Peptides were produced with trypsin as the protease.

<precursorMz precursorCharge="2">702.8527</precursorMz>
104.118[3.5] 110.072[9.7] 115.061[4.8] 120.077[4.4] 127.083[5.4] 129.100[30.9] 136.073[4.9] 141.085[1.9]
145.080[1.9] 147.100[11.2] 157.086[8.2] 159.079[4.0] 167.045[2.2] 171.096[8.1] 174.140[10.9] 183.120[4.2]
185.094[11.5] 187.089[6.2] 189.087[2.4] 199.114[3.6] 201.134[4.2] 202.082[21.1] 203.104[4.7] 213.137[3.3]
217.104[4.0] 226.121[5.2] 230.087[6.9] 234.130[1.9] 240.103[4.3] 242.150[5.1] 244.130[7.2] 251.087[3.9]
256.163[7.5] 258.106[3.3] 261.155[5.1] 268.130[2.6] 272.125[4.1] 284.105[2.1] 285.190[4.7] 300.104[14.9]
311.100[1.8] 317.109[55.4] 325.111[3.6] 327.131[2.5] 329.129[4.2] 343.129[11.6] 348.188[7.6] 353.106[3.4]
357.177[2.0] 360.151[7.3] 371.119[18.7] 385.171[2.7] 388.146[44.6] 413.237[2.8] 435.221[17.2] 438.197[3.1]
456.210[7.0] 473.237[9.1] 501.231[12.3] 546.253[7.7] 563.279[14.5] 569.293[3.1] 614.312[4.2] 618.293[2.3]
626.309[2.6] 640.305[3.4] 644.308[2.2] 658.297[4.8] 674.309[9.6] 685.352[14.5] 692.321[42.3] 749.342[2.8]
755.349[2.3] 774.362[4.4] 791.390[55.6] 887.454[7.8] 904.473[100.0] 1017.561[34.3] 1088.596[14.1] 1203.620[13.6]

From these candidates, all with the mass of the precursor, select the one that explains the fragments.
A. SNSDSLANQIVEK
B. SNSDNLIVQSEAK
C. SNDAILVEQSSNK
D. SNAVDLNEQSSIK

(C)

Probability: 99%
Interpreted peaks: y8 at 904.473, y7 at 791.390, b3 at 317.109, b4 at 388.146, y6 at 692.321, y9 at 1017.561, b2 at 202.082, b4-17 at 371.119, y4 at 435.221, y5 at 563.279, y10 at 1088.596, y11 at 1203.620, b5 at 501.231, y6-18 at 674.309, a5 at 473.237, y8-17 at 887.454, y5-17 at 546.253, y3 at 348.188, a4 at 360.151, y2-17 at 244.130, y2 at 261.155, y7-17 at 774.362, b6 at 614.312, int EQ at 258.106, int DAIL at 413.237, int VEQ at 357.177